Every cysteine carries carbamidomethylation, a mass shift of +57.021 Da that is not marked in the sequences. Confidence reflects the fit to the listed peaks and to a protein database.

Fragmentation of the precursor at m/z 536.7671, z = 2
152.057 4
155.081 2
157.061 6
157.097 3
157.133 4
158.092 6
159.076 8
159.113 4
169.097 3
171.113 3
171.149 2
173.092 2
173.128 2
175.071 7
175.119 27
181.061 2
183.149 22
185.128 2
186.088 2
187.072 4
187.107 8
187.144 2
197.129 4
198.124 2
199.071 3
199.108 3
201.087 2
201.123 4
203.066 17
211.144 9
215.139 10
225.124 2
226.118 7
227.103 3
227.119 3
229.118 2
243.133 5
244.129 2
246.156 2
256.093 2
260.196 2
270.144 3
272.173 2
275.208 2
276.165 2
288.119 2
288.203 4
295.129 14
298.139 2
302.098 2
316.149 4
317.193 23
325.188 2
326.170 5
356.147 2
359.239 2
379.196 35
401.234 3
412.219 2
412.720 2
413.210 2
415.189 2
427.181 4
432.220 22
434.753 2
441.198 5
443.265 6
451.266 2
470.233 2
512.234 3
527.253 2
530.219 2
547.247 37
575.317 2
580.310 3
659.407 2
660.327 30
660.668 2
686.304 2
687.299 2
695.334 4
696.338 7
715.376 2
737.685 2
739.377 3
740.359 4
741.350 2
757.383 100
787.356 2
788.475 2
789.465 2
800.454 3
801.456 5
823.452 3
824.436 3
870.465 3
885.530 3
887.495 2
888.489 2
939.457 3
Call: SDIPLDDAAR
Reliability: 99%
Other contenders: none close
Monoisotopic mass: 1071.5197 Da; Precursor mass error: -0.0 ppm; Cleavages seen: 8 of 9; Source protein: Phosphoglycerate mutase family protein (SPO0552, Q5LVZ2); Location: 24-33; Species: Ruegeria pomeroyi
Assigned peaks:
757.383  y7
547.247  y5
379.196  y7++
660.327  y6
175.119  y1
317.193  y3
183.149  int. IP-CO
432.220  y4
203.066  b2
211.144  int. IP
159.076  int. DA-CO
175.071  a2
158.092  y1-NH3
326.170  int. DIP
441.198  int. PLDD
316.149  b3
187.072  int. DA
740.359  y7-NH3
201.123  int. DI-CO
739.377  y7-H2O
512.234  int. PLDDA
870.465  y8
415.189  y4-NH3
246.156  y2
302.098  int. DDA
298.139  b3-H2O
229.118  int. DI
530.219  y5-NH3

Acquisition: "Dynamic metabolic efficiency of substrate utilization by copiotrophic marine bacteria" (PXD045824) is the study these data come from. The study's record names Alteromonas macleodii and Ruegeria pomeroyi DSS-3. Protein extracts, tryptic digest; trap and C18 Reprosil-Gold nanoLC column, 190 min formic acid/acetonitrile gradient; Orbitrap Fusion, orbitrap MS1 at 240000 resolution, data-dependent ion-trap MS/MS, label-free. Sample details: strain: DSS-3; material: cells; medium: glucose + acetate. Proteins were digested with trypsin. Acquisition was done on Orbitrap Fusion.